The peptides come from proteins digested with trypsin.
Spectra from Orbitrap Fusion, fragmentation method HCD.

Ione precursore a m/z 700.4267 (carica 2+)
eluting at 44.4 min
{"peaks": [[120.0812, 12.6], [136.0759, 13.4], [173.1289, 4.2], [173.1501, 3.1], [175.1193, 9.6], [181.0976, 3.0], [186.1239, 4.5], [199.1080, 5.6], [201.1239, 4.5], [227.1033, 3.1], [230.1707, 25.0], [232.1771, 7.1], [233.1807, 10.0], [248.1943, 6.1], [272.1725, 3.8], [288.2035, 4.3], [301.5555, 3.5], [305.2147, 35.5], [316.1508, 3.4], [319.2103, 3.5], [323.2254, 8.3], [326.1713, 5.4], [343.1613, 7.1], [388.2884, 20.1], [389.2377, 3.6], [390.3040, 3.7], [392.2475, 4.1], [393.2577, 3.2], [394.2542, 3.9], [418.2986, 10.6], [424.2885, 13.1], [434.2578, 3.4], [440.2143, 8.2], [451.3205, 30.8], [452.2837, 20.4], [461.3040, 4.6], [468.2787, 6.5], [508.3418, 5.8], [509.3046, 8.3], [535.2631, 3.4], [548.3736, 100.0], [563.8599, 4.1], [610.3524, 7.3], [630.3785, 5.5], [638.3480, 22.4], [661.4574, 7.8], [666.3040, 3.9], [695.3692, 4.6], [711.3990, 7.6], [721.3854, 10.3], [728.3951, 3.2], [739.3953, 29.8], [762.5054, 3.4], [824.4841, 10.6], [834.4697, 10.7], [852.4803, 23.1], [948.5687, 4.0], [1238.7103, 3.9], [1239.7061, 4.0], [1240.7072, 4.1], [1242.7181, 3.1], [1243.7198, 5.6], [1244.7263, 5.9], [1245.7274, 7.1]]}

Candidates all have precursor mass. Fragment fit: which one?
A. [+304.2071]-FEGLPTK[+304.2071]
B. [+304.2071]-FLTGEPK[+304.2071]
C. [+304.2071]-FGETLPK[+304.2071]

Option C. In terms of matched b and y ions, the counts are 5 for A, 5 for B and 10 for C.

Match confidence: almost certain, 99%
Fragment assignments:
m/z 120.0812: Imm-F
m/z 305.2147: tag ion
m/z 424.2885: a1+
m/z 451.3205: y1+
m/z 452.2837: b1+
m/z 509.3046: b2+
m/z 548.3736: y2+
m/z 610.3524: a3+
m/z 638.3480: b3+
m/z 661.4574: y3+
m/z 711.3990: a4+
m/z 721.3854: b4-H2O+
m/z 739.3953: b4+
m/z 762.5054: y4+
m/z 824.4841: a5+
m/z 834.4697: b5-H2O+
m/z 852.4803: b5+
m/z 948.5687: y6+